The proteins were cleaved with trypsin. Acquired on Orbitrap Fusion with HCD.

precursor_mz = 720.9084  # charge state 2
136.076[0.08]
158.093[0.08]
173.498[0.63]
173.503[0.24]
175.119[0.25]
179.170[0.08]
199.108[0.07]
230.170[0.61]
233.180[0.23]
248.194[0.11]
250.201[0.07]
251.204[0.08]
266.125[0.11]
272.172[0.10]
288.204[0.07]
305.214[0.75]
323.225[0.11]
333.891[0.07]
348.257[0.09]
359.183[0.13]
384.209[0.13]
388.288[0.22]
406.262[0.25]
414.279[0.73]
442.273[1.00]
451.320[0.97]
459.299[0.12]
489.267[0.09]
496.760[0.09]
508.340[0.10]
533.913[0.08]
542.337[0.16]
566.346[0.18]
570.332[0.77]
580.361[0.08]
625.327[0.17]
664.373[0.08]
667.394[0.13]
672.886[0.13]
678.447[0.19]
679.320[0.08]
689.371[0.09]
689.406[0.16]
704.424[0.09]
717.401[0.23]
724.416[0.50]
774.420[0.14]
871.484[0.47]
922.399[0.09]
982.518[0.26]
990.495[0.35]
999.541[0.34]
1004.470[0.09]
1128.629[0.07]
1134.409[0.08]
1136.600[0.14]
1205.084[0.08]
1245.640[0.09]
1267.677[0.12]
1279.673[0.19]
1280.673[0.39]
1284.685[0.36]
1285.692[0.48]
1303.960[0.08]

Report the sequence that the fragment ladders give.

The precursor appears at m/z 720.9084 with charge 2+; its neutral mass is 1439.802 Da.

With water plus a proton (19.018) as the starting point, the y ladder from the C-terminus reads:
y1 451.320: +432.302 = K(+304.21)
y2 566.346: +115.026 = D
y3 667.394: +101.048 = T
y4 724.416: +57.022 = G
y5 871.484: +147.068 = F
y6 999.541: +128.057 = Q
Whole peptide (MH+) minus the last y ion: 441.27 = H with the terminal +304.21

Series: b; read from: N-terminus; start: a proton (1.007):
b1 442.273: +441.266 = H with the terminal +304.21
b2 570.332: +128.059 = Q
b3 717.401: +147.069 = F
b4 774.420: +57.019 = G
b6 990.495: +216.075 = possibly D + T, or E + S (order not shown)
Gap from the last b ion to MH+ - H2O: 432.30 = K(+304.21)

Calculated mass 1439.802 Da; matched peptide (+304.21)-HQFGTDK(+304.21).

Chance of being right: 99%
Peaks accounted for:
cleaved tag: 305.21
a1: 414.28
b1: 442.27
y1: 451.32
a2: 542.34
y2: 566.35
b2: 570.33
y3: 667.39
a3: 689.41
b3: 717.40
y4: 724.42
b4: 774.42
y5: 871.48
y6-NH3: 982.52
b6: 990.50
y6: 999.54